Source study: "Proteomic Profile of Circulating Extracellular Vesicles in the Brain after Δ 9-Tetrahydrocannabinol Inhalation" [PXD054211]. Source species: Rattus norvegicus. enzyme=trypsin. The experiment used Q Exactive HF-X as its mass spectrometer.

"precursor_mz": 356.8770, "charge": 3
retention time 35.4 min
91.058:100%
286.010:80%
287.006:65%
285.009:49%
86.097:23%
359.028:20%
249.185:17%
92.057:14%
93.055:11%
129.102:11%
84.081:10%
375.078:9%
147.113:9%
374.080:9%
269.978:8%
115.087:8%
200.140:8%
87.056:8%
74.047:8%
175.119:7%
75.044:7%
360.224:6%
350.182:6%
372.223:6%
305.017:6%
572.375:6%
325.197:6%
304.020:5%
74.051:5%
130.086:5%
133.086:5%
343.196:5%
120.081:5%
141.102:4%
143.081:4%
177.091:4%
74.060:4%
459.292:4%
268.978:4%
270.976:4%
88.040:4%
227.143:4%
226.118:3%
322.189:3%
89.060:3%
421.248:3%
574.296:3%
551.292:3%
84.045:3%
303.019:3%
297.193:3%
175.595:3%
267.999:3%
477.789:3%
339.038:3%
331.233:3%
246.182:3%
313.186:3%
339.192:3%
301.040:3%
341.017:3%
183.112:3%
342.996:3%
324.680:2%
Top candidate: NLRPEVNVK 0.90
Chemical formula: C46H81N15O14; Theoretical neutral mass: 1067.6087 Da; Mass error: +0.4 ppm; Bonds covered: 7 of 8; Precursor neutral mass: 1067.609 Da; Order not shown by the fragments: P4-E5
Identified fragments:
91.058:100% unassigned
286.010:80% unassigned
287.006:65% unassigned
285.009:49% unassigned
86.097:23% imm(L/I)
359.028:20% unassigned
249.185:17% unassigned
92.057:14% unassigned
93.055:11% unassigned
129.102:11% y1-H2O
84.081:10% imm(K-NH3)
375.078:9% unassigned
147.113:9% y1
374.080:9% unassigned
269.978:8% unassigned
115.087:8% unassigned
200.140:8% a2
87.056:8% a1
74.047:8% unassigned
175.119:7% unassigned
75.044:7% unassigned
360.224:6% y3
350.182:6% unassigned
372.223:6% unassigned
305.017:6% unassigned
572.375:6% unassigned
325.197:6% unassigned
304.020:5% unassigned
74.051:5% unassigned
130.086:5% y1-NH3
133.086:5% unassigned
343.196:5% y6++
120.081:5% unassigned
141.102:4% unassigned
143.081:4% unassigned
177.091:4% unassigned
74.060:4% y1++
459.292:4% y4
268.978:4% unassigned
270.976:4% unassigned
88.040:4% unassigned
227.143:4% unassigned
226.118:3% unassigned
322.189:3% unassigned
89.060:3% unassigned
421.248:3% y7++
574.296:3% unassigned
551.292:3% unassigned
84.045:3% imm(E-H2O)
303.019:3% unassigned
297.193:3% unassigned
175.595:3% unassigned
267.999:3% unassigned
477.789:3% y8++
339.038:3% unassigned
331.233:3% unassigned
246.182:3% y2
313.186:3% unassigned
339.192:3% unassigned
301.040:3% unassigned
341.017:3% unassigned
183.112:3% unassigned
342.996:3% unassigned
324.680:2% unassigned